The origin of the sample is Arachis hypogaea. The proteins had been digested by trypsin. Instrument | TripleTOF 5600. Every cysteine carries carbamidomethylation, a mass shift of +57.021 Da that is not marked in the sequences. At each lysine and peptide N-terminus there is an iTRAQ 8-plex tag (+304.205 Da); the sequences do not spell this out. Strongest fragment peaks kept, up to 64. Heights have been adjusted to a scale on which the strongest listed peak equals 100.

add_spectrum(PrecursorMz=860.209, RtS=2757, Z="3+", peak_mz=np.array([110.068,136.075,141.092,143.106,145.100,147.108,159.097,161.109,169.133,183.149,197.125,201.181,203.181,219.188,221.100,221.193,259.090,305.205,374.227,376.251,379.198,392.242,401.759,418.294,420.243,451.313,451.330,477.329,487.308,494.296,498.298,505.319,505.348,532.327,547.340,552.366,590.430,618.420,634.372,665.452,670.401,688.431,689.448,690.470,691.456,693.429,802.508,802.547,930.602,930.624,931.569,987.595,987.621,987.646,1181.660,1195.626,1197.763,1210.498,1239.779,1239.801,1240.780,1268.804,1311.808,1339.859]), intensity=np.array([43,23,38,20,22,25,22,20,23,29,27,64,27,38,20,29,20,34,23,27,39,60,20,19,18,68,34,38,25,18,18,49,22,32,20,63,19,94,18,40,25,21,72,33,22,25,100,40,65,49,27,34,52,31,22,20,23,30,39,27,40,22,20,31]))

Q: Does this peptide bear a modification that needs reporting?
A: No modification to report.

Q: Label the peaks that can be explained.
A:
y1 451.313
y2 552.366
y3 665.452
y4 802.508
y4(2+) 401.759
y8 1239.779
b1 392.242
b2 505.319
b3 618.420
b4 689.448
b5 802.547
b6 930.602
b7 987.621
b9 1197.763
b10 1268.804
a2 477.329
a3 590.430
y8 13C 1240.780

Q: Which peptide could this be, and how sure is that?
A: SLLALQGPLAAPVLQHLTK [99%]

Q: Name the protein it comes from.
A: Aminomethyltransferase (Ahy_A04g021200, A0A445DJP1), residues 181 to 199 (other genes whose proteins hold it: 1).

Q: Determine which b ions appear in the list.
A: b1, b2, b3, b4, b5, b6, b7, b9 and b10.

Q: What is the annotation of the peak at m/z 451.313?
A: That peak, m/z 451.313, is y1: the last residue (K), charge 1+.